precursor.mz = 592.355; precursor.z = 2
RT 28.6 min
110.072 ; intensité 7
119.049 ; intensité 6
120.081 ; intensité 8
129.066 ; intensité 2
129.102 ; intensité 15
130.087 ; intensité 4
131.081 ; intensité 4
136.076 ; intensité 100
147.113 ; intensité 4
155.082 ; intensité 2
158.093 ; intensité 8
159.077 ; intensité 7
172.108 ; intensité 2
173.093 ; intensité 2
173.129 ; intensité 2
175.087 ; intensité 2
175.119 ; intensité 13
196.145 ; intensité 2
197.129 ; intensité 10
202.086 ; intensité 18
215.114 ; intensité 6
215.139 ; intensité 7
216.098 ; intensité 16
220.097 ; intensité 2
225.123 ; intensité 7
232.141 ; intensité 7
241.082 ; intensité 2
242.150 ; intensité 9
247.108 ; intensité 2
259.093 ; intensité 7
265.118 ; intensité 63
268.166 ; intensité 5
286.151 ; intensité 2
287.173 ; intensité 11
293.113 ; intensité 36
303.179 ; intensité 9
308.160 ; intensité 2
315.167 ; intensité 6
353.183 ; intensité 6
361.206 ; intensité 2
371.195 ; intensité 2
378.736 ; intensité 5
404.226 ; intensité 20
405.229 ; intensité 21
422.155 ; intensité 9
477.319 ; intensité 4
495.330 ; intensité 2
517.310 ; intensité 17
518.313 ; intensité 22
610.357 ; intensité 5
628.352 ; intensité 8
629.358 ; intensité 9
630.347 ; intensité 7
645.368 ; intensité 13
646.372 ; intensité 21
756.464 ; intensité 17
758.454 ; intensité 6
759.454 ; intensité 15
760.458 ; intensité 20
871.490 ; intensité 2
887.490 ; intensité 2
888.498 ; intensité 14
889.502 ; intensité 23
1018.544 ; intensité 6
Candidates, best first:
* SAGVLPGIKVDK, probability 0.90
Molecular formula: C53H94N14O16
Calculated monoisotopic mass: 1182.6972 Da
Backbone bonds with an ion: 6 of 11
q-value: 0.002
From protein: Fructose-bisphosphate aldolase 6, cytosolic (FBA6, Q9SJQ9)
Protein's organism: Arabidopsis thaliana
Observed mass: 1182.695 Da
Order taken from the database: S1-A2, P6-K9, V10-D11
Peak assignments:
110.072 ; intensité 7 = ?
119.049 ; intensité 6 = ?
120.081 ; intensité 8 = ?
129.066 ; intensité 2 = ?
129.102 ; intensité 15 = y(1)-H2O
130.087 ; intensité 4 = y(1)-NH3
131.081 ; intensité 4 = a(2)
136.076 ; intensité 100 = ?
147.113 ; intensité 4 = y(1)
155.082 ; intensité 2 = ?
158.093 ; intensité 8 = ?
159.077 ; intensité 7 = b(2)
172.108 ; intensité 2 = ?
173.093 ; intensité 2 = ?
173.129 ; intensité 2 = ?
175.087 ; intensité 2 = ?
175.119 ; intensité 13 = ?
196.145 ; intensité 2 = ?
197.129 ; intensité 10 = ?
202.086 ; intensité 18 = ?
215.114 ; intensité 6 = ?
215.139 ; intensité 7 = ?
216.098 ; intensité 16 = b(3)
220.097 ; intensité 2 = ?
225.123 ; intensité 7 = ?
232.141 ; intensité 7 = ?
241.082 ; intensité 2 = ?
242.150 ; intensité 9 = ?
247.108 ; intensité 2 = ?
259.093 ; intensité 7 = ?
265.118 ; intensité 63 = ?
268.166 ; intensité 5 = ?
286.151 ; intensité 2 = ?
287.173 ; intensité 11 = a(4)
293.113 ; intensité 36 = ?
303.179 ; intensité 9 = ?
308.160 ; intensité 2 = ?
315.167 ; intensité 6 = b(4)
353.183 ; intensité 6 = ?
361.206 ; intensité 2 = y(3)
371.195 ; intensité 2 = ?
378.736 ; intensité 5 = y(7)^2+
404.226 ; intensité 20 = ?
405.229 ; intensité 21 = ?
422.155 ; intensité 9 = ?
477.319 ; intensité 4 = ?
495.330 ; intensité 2 = ?
517.310 ; intensité 17 = ?
518.313 ; intensité 22 = ?
610.357 ; intensité 5 = ?
628.352 ; intensité 8 = ?
629.358 ; intensité 9 = ?
630.347 ; intensité 7 = ?
645.368 ; intensité 13 = ?
646.372 ; intensité 21 = ?
756.464 ; intensité 17 = y(7)
758.454 ; intensité 6 = ?
759.454 ; intensité 15 = ?
760.458 ; intensité 20 = ?
871.490 ; intensité 2 = ?
887.490 ; intensité 2 = ?
888.498 ; intensité 14 = ?
889.502 ; intensité 23 = ?
1018.544 ; intensité 6 = ?

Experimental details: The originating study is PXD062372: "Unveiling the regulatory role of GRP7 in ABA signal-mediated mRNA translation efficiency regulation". The material is from Arabidopsis thaliana. Recorded for this sample: material: seedlings, 3 days old; strain: Col-0; genotype: wild type (no FLAG tag); extract: anti-FLAG immunoprecipitate; method: in-gel digest, nanoLC-MS/MS Q Exactive. The proteins underwent trypsin digestion. Fragmentation was done with HCD.